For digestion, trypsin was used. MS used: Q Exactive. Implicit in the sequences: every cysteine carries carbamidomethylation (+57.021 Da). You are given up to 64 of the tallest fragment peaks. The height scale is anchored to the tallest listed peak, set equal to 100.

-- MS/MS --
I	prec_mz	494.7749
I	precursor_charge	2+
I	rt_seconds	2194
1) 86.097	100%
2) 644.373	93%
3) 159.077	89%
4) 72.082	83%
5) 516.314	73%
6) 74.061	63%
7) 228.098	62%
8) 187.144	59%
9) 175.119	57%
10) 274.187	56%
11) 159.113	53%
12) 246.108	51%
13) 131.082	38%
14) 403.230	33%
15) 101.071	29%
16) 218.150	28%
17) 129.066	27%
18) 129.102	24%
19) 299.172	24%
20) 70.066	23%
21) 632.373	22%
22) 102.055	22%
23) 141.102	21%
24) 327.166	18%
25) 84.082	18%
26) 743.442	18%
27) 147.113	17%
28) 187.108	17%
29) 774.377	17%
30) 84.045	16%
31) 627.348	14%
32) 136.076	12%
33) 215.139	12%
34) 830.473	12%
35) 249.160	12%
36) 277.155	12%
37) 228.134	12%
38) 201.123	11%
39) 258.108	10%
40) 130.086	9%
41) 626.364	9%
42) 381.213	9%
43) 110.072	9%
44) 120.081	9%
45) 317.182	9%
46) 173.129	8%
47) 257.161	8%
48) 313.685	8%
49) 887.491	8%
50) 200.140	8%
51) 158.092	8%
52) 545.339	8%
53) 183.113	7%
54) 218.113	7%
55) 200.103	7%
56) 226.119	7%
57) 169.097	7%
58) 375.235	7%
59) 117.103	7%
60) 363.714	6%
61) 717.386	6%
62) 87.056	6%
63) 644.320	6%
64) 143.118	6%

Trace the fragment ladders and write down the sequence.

Neutral mass 987.535 Da (precursor m/z 494.7749, 2+).

Here is the y series, read from the C-terminus and starting from water plus a proton (19.018):
y1 175.119: +156.101 = R
y2 274.187: +99.068 = V
y3 403.230: +129.043 = E
y4 516.314: +113.084 = L/I
y5 644.373: +128.059 = Q
y6 743.442: +99.069 = V
y7 830.473: +87.031 = S
y8 887.491: +57.018 = G
Step from the last y ion to MH+: 101.05 = T

Beginning at a proton (1.007), read the b ions from the N-terminus:
b2 159.077: +158.070 = possibly A + S, or G + T (order not shown)
b3 246.108: +87.031 = S

Match = TGSVQLEVR, mass (calc.) = 987.535 Da. These steps cannot tell L from I.

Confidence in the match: almost certain, 99%
What each peak is:
immonium V	72.082
a(1)	74.061
immonium E-H2O	84.045
immonium L/I	86.097
immonium Q	101.071
immonium E	102.055
a(2)	131.082
y(1)-NH3	158.092
b(2)	159.077
int(SV-CO)	159.113
int(SV-H2O)	169.097
y(1)	175.119
int(SV)	187.108
int(VQ-CO)	200.140
a(3)	218.113
b(3)-H2O	228.098
int(VQ)	228.134
b(3)	246.108
y(2)-NH3	257.161
y(2)	274.187
y(5)-H2O++	313.685
b(4)-H2O	327.166
y(6)-NH3++	363.714
y(3)	403.230
y(4)	516.314
y(5)-H2O	626.364
y(5)-NH3	627.348
y(5)	644.373
y(6)	743.442
y(7)	830.473
y(8)	887.491